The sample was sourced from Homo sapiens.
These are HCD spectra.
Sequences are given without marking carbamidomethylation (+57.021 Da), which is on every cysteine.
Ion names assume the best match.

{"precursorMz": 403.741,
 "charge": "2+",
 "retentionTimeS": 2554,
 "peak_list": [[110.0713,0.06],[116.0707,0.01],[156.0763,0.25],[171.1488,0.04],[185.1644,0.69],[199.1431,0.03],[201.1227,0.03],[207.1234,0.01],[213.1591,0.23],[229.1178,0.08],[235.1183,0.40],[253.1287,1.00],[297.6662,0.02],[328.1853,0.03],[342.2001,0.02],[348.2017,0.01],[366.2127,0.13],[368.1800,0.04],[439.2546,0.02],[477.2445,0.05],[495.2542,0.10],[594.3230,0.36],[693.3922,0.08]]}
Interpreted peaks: immonium H = 110.0713, y1 = 156.0763, int. VV-28 = 171.1488, a2 = 185.1644, int. VV = 199.1431, int. VE-28 = 201.1227, b2 = 213.1591, int. VE = 229.1178, y2-18 = 235.1183, y2 = 253.1287, y5^2+ = 297.6662, int. VVE = 328.1853, int. VEL = 342.2001, y3-18 = 348.2017, y3 = 366.2127, int. VELP = 439.2546, y4-18 = 477.2445, y4 = 495.2542, y5 = 594.3230, y6 = 693.3922
Best hit: IVVELPH
Assignment confidence: confident
Mods: none
Molecular formula: C38H63N9O10
Theoretical neutral mass: 805.4698 Da
Matched intensity: 98%
Species: Homo sapiens